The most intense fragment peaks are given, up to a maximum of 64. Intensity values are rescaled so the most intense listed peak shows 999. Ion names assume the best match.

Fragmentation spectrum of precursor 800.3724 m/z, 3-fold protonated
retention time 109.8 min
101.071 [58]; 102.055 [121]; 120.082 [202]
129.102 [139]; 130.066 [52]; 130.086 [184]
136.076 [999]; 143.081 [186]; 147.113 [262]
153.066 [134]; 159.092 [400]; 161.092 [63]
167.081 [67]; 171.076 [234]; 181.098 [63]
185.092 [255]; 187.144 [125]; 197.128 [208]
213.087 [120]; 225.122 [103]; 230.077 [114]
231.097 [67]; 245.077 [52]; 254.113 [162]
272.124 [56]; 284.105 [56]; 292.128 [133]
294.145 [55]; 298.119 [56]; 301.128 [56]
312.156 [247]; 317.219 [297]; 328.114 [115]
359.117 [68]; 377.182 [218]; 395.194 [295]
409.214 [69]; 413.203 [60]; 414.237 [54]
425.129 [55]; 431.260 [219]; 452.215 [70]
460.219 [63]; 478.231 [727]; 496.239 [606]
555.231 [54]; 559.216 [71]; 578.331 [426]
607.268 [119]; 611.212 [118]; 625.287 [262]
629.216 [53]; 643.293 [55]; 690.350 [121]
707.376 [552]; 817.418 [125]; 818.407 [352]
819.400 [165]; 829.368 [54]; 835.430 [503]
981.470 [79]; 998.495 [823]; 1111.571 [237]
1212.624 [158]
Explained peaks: {"147.113": "y1 +K", "317.219": "y3 +GL", "431.260": "y4 +N", "578.331": "y5 +F", "707.376": "y6 +E", "835.430": "y7 +Q", "998.495": "y8 +Y", "1111.571": "y9 +L", "1212.624": "y10 +T", "225.122": "b2 +[Gln->pyro-Glu]-QL", "312.156": "b3 +S", "413.203": "b4 +T", "643.293": "b6 +TE", "829.368": "b7 +W", "129.102": "y1-H2O", "130.086": "y1-NH3", "414.237": "y4-NH3", "690.350": "y6-NH3", "817.418": "y7-H2O", "818.407": "y7-NH3", "409.214": "y7-H2O++", "981.470": "y8-NH3", "294.145": "b3-H2O", "395.194": "b4-H2O", "496.239": "b5-H2O", "625.287": "b6-H2O", "197.128": "a2", "213.087": "internal-TE-H2O", "230.077": "internal-ND", "231.097": "internal-TE", "245.077": "internal-DE", "292.128": "internal-YQ", "301.128": "internal-WN", "359.117": "internal-NDE", "101.071": "immonium Q", "102.055": "immonium E", "120.082": "immonium F", "136.076": "immonium Y", "159.092": "immonium W"}
Putative IDs:
* [Gln->pyro-Glu]-QLSTTEWNDETLYQEFNGLK, 99%
Modified residues: cyclisation to pyroglutamate on the N-terminus; Matched intensity: 73%; Cleavages seen: 14 of 19; Protein: Chitotriosidase-1 (CHIT1, Q13231); Organism: Homo sapiens; Measured neutral mass: 2398.095 Da; Residues whose order the peaks leave open: Q1-L2, T5-E6, N8-E10, G18-L19

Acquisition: The sample was prepared from Homo sapiens. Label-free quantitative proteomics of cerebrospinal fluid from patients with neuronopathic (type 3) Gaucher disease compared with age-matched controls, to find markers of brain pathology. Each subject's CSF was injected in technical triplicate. Recorded for this sample: material: cerebrospinal fluid; method: label-free nanoLC-MS/MS, Q Exactive DDA Top12. Fragmentation technique: HCD.